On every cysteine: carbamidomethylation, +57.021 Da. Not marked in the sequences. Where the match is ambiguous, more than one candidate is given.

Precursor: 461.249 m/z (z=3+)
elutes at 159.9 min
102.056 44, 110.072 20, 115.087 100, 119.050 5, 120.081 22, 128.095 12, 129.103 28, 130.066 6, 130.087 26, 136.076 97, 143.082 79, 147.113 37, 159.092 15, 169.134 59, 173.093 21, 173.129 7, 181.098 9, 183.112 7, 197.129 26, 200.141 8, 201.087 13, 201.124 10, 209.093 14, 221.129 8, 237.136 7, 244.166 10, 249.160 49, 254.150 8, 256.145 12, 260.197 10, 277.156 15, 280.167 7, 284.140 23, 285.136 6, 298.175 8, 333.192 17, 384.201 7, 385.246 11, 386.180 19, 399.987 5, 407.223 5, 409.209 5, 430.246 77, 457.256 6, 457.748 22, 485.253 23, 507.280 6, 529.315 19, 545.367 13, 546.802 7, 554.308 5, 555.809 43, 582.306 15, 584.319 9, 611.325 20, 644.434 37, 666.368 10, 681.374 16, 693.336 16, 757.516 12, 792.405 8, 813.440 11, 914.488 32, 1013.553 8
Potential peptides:
* AAEPVTFHVPWK | 0.99
Modifications: none
Elemental formula: C67H96N16O16
Calculated monoisotopic mass: 1380.7190 Da
Share of listed intensity explained: 71%
Protein match: Uncharacterized protein C9orf40 (C9orf40, Q8IXQ3)
Species: Homo sapiens
Residues whose order the peaks leave open: none
Matched peaks: 102.056: immonium E, 110.072: immonium H, 115.087: a2, 120.081: immonium F, 129.103: y1-H2O, 130.087: y1-NH3, 143.082: b2, 147.113: y1, 159.092: immonium W, 169.134: int. PV-CO, 173.093: int. AE-CO, 173.129: int. VT-CO, 183.112: int. VT-H2O, 197.129: int. PV, 201.087: int. AE, 201.124: int. VT, 237.136: int. HV, 256.145: int. PW-CO, 280.167: int. PVT-H2O, 284.140: int. PW, 285.136: int. FH, 298.175: int. PVT, 333.192: y2, 384.201: int. FHV, 386.180: int. TFH, 407.223: y6²⁺, 430.246: y3, 457.748: y7²⁺, 485.253: int. VTFH, 507.280: y8²⁺, 529.315: y4, 546.802: y9-H2O²⁺, 555.809: y9²⁺, 582.306: int. PVTFH, 611.325: y10-H2O²⁺, 666.368: y5, 681.374: int. PVTFHV, 813.440: y6, 914.488: y7, 1013.553: y8

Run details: Sample species: Homo sapiens. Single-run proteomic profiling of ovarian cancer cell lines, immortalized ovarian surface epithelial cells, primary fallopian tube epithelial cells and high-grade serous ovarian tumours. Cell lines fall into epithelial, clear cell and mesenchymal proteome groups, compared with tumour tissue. Conditions of this sample: material: cell line; strain: IGROV1CP. Proteolysis: trypsin. Method used for fragmentation: HCD.